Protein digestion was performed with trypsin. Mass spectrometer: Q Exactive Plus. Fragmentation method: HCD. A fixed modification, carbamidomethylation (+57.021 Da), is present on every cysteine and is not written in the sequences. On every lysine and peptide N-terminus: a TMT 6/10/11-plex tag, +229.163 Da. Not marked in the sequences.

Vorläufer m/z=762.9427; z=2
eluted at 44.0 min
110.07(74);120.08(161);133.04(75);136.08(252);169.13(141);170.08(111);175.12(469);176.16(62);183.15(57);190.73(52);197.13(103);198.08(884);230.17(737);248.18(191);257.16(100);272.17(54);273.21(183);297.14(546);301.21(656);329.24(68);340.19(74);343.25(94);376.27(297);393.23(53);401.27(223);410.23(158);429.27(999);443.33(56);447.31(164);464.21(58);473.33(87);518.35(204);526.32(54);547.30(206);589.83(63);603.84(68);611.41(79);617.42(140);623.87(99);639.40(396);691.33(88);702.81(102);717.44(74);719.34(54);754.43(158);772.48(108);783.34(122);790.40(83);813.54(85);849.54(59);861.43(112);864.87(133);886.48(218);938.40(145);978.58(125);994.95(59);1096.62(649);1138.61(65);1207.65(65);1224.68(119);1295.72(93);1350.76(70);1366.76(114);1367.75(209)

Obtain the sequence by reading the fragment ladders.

The precursor ion at m/z 762.9427 carries charge 2+, so its neutral mass is 1523.871 Da.

Start at 19.018 (water plus a proton) and follow the y series from the C-terminus:
y1 175.12: +156.10 = R
y 547.30: +372.18 = an open gap
y 886.48: +339.18 = an open gap
y 1096.62: +210.14 = a gap that could be L/I + P
y 1224.68: +128.06 = Q
Between the last y ion and the whole peptide (MH+): 300.20 = A with the terminal +229.16

The b ions, taken from the N-terminus, build up from a proton (1.007):
b1 301.21: +300.20 = A with the terminal +229.16
b2 429.27: +128.06 = Q
b3 526.32: +97.05 = P
b4 639.40: +113.08 = L/I
b6 849.54: +210.14 = a gap that could be L/I + P
b7 978.58: +129.04 = E
b8 1138.61: +160.03 = C(+57.02)
b10 1350.76: +212.15 = a gap that could be L/I + V
MH+ less water exceeds the last b ion by 156.11, corresponding to R

So far the sequence reads AQPL[210.14 Da]EC[212.15 Da]R, with masses in place of the unread parts. Each L may be isoleucine.

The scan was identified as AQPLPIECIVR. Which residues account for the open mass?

The gap of 210.14 is PI, calculated 210.137.
The gap of 212.15 is IV, calculated 212.152.
Total: 1523.870 Da calculated, 1523.871 Da from the precursor.

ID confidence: very high
Assignments:
mz,ion
133.04,immonium C(cam)
175.12,y1
230.17,intact tag
257.16,y2-NH3
273.21,a1
301.21,b1
340.19,internal-PIE
401.27,a2
429.27,b2
526.32,b3
547.30,y4
603.84,y10-H2O++
611.41,a4
639.40,b4
754.43,p-NH3++
849.54,b6
886.48,y7
978.58,b7
1096.62,y9
1138.61,b8
1207.65,y10-NH3
1224.68,y10
1350.76,b10
Likely also present: ETCAVAFGYEDPVVAAK (3+, m/z 762.40): y1 376.27, y2 447.31, y3 518.35, y4 617.42, b4 691.33, b5 790.40, y6 813.54, b6 861.43